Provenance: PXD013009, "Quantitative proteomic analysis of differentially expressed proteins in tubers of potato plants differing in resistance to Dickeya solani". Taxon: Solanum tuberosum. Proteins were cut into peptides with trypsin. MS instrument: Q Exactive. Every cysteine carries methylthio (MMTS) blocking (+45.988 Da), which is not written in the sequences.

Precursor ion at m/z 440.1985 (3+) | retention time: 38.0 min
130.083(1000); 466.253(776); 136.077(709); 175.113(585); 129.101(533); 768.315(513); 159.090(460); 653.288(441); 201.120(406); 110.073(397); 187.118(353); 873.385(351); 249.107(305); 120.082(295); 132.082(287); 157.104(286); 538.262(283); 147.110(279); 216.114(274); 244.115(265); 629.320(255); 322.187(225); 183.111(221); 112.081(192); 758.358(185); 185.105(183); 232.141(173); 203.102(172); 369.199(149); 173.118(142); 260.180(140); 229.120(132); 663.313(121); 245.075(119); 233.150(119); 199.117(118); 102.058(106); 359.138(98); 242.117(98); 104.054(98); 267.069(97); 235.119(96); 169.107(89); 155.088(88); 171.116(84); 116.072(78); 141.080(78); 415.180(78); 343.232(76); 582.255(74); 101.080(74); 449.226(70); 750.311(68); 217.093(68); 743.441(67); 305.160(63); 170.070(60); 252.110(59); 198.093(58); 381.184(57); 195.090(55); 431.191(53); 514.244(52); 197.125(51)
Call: TTGWDEYPHGR
Match confidence: 99%
Modifications: none | Chemical formula: C58H79N17O19 | Calculated monoisotopic mass: 1317.5738 Da | Mass error: -0.1 ppm | Share of listed intensity explained: 30% | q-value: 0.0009 | Observed mass: 1317.574 Da | Residues whose order the peaks leave open: G3-W4, G10-R11
Assignments:
130.083(1000) [?]; 466.253(776) [y4]; 136.077(709) [imm(Y)]; 175.113(585) [?]; 129.101(533) [?]; 768.315(513) [?]; 159.090(460) [imm(W)]; 653.288(441) [?]; 201.120(406) [?]; 110.073(397) [imm(H)]; 187.118(353) [?]; 873.385(351) [y7]; 249.107(305) [?]; 120.082(295) [?]; 132.082(287) [?]; 157.104(286) [?]; 538.262(283) [?]; 147.110(279) [?]; 216.114(274) [?]; 244.115(265) [?]; 629.320(255) [y5]; 322.187(225) [?]; 183.111(221) [?]; 112.081(192) [?]; 758.358(185) [y6]; 185.105(183) [y3++]; 232.141(173) [y2]; 203.102(172) [b2]; 369.199(149) [y3]; 173.118(142) [?]; 260.180(140) [?]; 229.120(132) [?]; 663.313(121) [?]; 245.075(119) [?]; 233.150(119) [?]; 199.117(118) [?]; 102.058(106) [?]; 359.138(98) [internal GWD]; 242.117(98) [b3-H2O]; 104.054(98) [?]; 267.069(97) [?]; 235.119(96) [?]; 169.107(89) [?]; 155.088(88) [?]; 171.116(84) [?]; 116.072(78) [?]; 141.080(78) [?]; 415.180(78) [?]; 343.232(76) [?]; 582.255(74) [?]; 101.080(74) [?]; 449.226(70) [y4-NH3]; 750.311(68) [?]; 217.093(68) [?]; 743.441(67) [?]; 305.160(63) [?]; 170.070(60) [?]; 252.110(59) [?]; 198.093(58) [?]; 381.184(57) [?]; 195.090(55) [?]; 431.191(53) [?]; 514.244(52) [?]; 197.125(51) [?]